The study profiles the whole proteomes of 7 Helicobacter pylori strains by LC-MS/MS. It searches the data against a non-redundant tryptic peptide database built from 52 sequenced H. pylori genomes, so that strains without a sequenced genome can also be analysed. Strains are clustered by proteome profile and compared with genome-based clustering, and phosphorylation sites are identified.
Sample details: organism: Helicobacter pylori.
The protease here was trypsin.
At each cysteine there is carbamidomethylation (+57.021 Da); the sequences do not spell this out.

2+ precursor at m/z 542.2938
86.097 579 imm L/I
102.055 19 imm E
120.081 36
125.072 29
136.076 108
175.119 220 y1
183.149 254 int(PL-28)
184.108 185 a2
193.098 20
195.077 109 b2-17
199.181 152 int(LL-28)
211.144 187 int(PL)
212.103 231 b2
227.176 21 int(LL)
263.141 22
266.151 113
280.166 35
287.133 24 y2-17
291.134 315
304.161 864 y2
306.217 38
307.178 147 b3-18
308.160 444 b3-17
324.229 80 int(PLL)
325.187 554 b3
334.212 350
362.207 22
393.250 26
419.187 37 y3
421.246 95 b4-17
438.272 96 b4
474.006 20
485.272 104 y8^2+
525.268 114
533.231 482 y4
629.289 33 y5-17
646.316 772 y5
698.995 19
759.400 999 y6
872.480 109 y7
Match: NPLLINDER
Confidence: 0.75
Other contenders: NPILINDER, 0.20
Measured neutral mass: 1082.573 Da